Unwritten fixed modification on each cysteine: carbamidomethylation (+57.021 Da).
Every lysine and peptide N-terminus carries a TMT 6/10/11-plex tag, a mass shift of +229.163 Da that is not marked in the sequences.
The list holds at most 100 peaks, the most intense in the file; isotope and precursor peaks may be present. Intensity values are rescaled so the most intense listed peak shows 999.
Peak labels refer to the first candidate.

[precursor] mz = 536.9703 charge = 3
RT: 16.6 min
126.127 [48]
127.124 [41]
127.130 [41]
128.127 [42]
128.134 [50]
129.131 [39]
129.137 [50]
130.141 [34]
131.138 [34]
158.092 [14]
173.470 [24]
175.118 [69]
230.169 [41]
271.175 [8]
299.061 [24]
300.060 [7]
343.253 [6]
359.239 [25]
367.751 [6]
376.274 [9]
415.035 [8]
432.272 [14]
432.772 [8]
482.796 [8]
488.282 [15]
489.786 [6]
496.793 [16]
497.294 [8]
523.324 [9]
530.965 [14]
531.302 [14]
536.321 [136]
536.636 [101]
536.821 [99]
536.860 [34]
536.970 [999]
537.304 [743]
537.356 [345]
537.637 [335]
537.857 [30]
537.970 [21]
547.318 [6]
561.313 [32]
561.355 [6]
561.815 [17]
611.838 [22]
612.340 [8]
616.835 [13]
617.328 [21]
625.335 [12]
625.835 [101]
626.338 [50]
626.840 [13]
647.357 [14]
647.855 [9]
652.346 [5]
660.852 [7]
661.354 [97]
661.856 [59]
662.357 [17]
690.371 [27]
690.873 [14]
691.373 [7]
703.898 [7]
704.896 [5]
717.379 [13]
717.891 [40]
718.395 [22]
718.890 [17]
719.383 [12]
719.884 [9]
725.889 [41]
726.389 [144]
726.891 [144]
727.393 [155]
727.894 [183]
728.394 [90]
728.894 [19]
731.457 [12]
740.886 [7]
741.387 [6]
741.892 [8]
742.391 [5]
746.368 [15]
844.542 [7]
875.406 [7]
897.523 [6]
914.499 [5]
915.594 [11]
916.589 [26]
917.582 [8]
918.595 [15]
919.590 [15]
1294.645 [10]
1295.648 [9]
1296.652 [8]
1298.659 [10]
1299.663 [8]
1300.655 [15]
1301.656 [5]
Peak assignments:
  175.118 y1
  359.239 y3
  488.282 y4
  617.328 y5
  746.368 y6
  875.406 y7
  616.835 y8^2+
  367.751 b2^2+
  432.272 b3^2+
  496.793 b4^2+
  561.313 b5^2+
  625.835 b6^2+
  661.354 b7^2+
  717.891 b8^2+
  158.092 y1-NH3
  271.175 y2-NH3
  652.346 b7-H2O^2+
  530.965 precursor-H2O^3+
  536.970 precursor^3+
  230.169 whole tag
  126.127 reporter ion
  127.124 reporter ion
  127.130 reporter ion
  128.127 reporter ion
  128.134 reporter ion
  129.131 reporter ion
  129.137 reporter ion
  130.141 reporter ion
  131.138 reporter ion
  432.772 b3^2+ isotope
  497.294 b4^2+ isotope
  531.302 precursor-H2O^3+ isotope
  537.304 precursor^3+ isotope
  537.637 precursor^3+ 2nd isotope
  537.970 precursor^3+ 3rd isotope
  561.815 b5^2+ isotope
  626.338 b6^2+ isotope
  626.840 b6^2+ 2nd isotope
  661.856 b7^2+ isotope
  662.357 b7^2+ 2nd isotope
  718.395 b8^2+ isotope
Potential peptides: {"FKEEEEALR": "99%"}
Mods: only the fixed ones; Share of listed intensity explained: 62%; Bonds covered: 8 of 8; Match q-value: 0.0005; Source protein: Putative GTP binding protein (CTHT_0061230, G0SF92); Protein positions: 317-325; Species: Chaetomium thermophilum; Precursor neutral mass: 1607.889 Da; Order not shown by the fragments: none

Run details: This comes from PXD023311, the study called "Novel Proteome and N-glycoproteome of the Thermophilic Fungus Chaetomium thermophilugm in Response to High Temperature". The sample was taken from Thermochaetoides thermophila. Sample details: strain: CGMCC 3.17990; material: mycelium; medium: CCM medium; time: 3 days growth; temperature: 30, 50 and 55 °C mixed in one TMT set; fraction: 5. The proteins were cleaved with trypsin. Run on Q Exactive Plus, fragmented with HCD.